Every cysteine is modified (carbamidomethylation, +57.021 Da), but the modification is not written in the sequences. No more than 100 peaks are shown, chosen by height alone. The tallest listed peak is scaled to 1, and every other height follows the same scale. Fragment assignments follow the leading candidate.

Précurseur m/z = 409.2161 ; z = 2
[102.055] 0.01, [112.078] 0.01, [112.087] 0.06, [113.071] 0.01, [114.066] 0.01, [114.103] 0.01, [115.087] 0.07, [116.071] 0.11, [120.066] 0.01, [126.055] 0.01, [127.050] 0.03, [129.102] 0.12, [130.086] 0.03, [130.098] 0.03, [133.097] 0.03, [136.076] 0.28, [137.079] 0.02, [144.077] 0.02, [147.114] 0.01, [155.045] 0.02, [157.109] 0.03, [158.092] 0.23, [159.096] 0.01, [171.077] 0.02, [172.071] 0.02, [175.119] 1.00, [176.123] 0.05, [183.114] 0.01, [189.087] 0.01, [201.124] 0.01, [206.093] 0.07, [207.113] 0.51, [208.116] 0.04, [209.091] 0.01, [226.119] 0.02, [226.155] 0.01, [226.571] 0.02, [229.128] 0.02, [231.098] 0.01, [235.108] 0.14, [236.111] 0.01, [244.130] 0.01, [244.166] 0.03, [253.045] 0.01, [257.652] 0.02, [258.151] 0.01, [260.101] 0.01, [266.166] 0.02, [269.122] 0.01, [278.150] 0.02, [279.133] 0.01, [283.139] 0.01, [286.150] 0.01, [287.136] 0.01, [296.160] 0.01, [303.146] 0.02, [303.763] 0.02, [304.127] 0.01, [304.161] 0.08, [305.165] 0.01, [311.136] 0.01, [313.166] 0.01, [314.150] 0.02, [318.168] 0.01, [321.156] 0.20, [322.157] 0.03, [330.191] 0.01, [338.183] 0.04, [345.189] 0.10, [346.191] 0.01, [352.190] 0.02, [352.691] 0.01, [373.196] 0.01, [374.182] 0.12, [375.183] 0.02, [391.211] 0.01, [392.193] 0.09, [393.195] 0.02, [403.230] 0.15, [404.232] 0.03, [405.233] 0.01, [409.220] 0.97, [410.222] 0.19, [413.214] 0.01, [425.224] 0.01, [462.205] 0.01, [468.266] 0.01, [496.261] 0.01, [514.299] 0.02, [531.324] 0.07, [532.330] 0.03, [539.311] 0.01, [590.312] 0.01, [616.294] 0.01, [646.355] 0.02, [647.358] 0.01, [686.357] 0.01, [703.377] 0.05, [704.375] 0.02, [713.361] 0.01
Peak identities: 175.119 = y1 | 304.161 = y2 | 403.230 = y3 | 531.324 = y4 | 266.166 = y4^2 | 646.355 = y5 | 703.377 = y6 | 352.190 = y6^2 | 172.071 = b2 | 157.109 = y1-18 | 158.092 = y1-17 | 286.150 = y2-18 | 287.136 = y2-17 | 514.299 = y4-17 | 257.652 = y4-17^2 | 155.045 = b2-17 | 144.077 = a2 | 244.130 = internal-DK | 102.055 = imm E | 112.087 = imm R-17 | 159.096 = y1-17 13C | 176.123 = y1 13C | 258.151 = y4-17^2 13C | 305.165 = y2 13C | 352.691 = y6^2 13C | 404.232 = y3 13C | 405.233 = y3 13C2 | 532.330 = y4 13C | 647.358 = y5 13C | 704.375 = y6 13C
Leading candidate: NGDKVER
How sure: strong, 90%
Modifications: none; Precursor error: +10.6 ppm; Bond coverage: 6 of 6; Organism: Drosophila melanogaster

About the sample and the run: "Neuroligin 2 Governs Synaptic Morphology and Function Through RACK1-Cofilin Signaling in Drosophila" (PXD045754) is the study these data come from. Biological source: Drosophila melanogaster. The sample: extract: affinity pull-down. Cleavage enzyme: trypsin. Run on Q Exactive, fragmented with HCD.